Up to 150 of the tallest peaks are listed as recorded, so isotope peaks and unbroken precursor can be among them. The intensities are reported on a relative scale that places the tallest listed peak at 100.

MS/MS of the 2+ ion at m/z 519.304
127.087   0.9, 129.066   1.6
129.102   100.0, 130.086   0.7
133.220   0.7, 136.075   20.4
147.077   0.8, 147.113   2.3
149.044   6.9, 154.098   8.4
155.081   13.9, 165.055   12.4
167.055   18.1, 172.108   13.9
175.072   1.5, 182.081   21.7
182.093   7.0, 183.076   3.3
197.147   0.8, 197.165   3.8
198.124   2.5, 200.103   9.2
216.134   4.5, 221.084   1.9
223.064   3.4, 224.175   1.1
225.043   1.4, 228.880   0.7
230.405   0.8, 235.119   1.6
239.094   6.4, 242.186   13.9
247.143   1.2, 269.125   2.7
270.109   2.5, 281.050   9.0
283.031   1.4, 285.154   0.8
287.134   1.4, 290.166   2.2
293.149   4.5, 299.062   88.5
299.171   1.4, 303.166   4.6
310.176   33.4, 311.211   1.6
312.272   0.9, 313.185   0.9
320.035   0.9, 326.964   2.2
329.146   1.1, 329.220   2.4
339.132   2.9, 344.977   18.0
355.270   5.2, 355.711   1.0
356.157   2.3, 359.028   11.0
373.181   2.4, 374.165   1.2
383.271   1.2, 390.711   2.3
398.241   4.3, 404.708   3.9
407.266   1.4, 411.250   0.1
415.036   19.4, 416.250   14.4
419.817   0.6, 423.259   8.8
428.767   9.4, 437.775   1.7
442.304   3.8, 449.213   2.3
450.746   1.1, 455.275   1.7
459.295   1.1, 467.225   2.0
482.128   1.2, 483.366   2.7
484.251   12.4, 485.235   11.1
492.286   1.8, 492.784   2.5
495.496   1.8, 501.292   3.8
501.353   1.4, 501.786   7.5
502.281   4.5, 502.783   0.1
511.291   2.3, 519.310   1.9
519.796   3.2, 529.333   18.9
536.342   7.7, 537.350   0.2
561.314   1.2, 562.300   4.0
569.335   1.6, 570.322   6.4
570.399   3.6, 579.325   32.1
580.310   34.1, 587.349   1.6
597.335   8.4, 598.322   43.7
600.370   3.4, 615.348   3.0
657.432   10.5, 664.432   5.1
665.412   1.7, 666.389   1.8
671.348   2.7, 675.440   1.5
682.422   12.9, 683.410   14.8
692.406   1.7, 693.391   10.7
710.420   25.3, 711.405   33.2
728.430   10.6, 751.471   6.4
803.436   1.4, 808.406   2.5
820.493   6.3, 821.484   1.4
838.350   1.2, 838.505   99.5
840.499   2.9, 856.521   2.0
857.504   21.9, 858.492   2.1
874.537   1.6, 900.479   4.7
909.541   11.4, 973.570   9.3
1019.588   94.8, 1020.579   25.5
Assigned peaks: y1 (182.08) | y2 (310.18) | y3 (423.26) | y4 (536.34) | y5 (664.43) | y6 (751.47) | y7 (838.51) | y8 (909.54) | y8 2+ (455.28) | b2 (200.10) | b3 (287.13) | b4 (374.17) | b6 (615.35) | b7 (728.43) | b8 (856.52) | b8 2+ (428.77) | y2-NH3 (293.15) | y7-H2O (820.49) | y7-NH3 (821.48) | b2-H2O (182.09) | b2-NH3 (183.08) | b3-H2O (269.13) | b3-NH3 (270.11) | b4-H2O (356.16) | b5-H2O (484.25) | b5-NH3 (485.24) | b6-H2O (597.34) | b6-NH3 (598.32) | b6-H2O 2+ (299.17) | b7-H2O (710.42) | b7-NH3 (711.41) | b7-H2O 2+ (355.71) | a2 (172.11) | a6 (587.35) | internal SSK-H2O (285.15) | internal SSK (303.17) | internal SKI-H2O (311.21) | internal SKI (329.22) | internal KIL (355.27) | internal SSKI (416.25) | internal SKIL (442.30) | internal KILK (483.37) | Y immonium (136.08) | y4 iso1 (537.35)
Suggested sequence: QASSKILKY [0.99]
Formula: C47H80N12O14 | Calculated mass: 1036.5917 Da | Bonds covered: 8 of 8 | Protein: Transmembrane protein 69 (TMEM69, Q5SWH9) | Position in protein: 10-18 | Order not shown by the fragments: none

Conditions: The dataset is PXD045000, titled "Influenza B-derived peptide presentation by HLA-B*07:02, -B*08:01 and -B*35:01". Source organism: Homo sapiens. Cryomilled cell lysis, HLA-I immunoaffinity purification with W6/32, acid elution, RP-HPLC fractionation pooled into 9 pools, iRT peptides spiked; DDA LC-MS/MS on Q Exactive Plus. Data were acquired on peptides that had not been treated with a protease.